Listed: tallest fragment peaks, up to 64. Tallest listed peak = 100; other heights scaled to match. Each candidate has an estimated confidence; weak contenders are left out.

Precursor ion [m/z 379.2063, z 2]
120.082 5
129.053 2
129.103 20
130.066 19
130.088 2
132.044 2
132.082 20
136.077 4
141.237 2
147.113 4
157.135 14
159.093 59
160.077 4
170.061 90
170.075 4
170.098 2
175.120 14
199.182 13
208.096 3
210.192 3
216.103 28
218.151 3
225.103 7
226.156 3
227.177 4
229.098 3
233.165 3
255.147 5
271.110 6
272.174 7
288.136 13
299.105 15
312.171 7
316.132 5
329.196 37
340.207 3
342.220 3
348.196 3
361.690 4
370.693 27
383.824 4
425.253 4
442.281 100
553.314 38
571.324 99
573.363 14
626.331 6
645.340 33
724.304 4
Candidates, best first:
  WQ[Deamidated]LGPR (prob. 0.99)
Modifications: deamidation on Q2 | Calculated mass: 756.3919 Da | Precursor error: +8.1 ppm | Explained intensity: 51% | Bond coverage: 5 of 5 | Species: Homo sapiens | Precursor neutral mass: 756.398 Da
Fragment ions: y4+ (442.281), y5+ (571.324), imm W (159.093), y3+ (329.196), precursor-NH3++ (370.693), b2-NH3+ (299.105), y1+ (175.120), a2+ (288.136), y3-NH3+ (312.171), y2+ (272.174), y2-NH3+ (255.147), b2+ (316.132), y4-NH3+ (425.253)

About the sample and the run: The sample was prepared from Homo sapiens. Digestion protease: trypsin. Peptide fragmentation: HCD.